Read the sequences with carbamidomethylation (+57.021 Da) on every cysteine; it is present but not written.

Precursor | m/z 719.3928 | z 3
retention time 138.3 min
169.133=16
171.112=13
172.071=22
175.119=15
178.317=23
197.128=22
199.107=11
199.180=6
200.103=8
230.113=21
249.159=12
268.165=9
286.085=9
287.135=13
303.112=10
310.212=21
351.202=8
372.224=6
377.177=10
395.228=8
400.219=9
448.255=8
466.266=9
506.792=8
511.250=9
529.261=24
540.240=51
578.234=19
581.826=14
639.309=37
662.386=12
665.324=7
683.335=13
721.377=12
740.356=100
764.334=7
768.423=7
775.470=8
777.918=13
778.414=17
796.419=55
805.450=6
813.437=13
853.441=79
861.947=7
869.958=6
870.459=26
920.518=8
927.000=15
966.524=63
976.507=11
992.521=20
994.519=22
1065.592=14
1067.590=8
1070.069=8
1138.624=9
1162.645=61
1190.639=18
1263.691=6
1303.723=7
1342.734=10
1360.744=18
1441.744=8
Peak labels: y1+ at 175.119, y3+ at 377.177, y4+ at 540.240, y5+ at 639.309, y6+ at 740.356, y7+ at 853.441, y8+ at 966.524, y9+ at 1065.592, y10+ at 1162.645, y10++ at 581.826, y11+ at 1263.691, y12+ at 1360.744, b2+ at 230.113, b3+ at 287.135, b4+ at 400.219, b5+ at 529.261, b7+ at 683.335, b8+ at 796.419, b10+ at 994.519, b12+ at 1190.639, b13+ at 1303.723, y12-H2O+ at 1342.734, y15-H2O++ at 805.450, y16-NH3++ at 870.459, y17-NH3++ at 927.000, b5-H2O+ at 511.250, b7-H2O+ at 665.324, b8-H2O+ at 778.414, b10-H2O+ at 976.507, a4+ at 372.224, a8+ at 768.423, int PV-CO at 169.133, int GL at 171.112, int PV at 197.128, int PT at 199.107, int PGL at 268.165, int PVI at 310.212, int PTPV at 395.228, int PGLPT at 466.266
Peptide candidates:
  TQGLEPGLPTPVIITVYSDR, possible, 50%
  TQGIEPGLPTPVIITVYSDR, possible, 50%

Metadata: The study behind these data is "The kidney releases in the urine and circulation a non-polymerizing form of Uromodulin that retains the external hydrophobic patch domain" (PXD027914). Experimental condition: organism: Homo sapiens; method: Orbitrap Fusion Lumos, trypsin digest, EThcD. The protease used was trypsin. Which fragmentation method? HCD.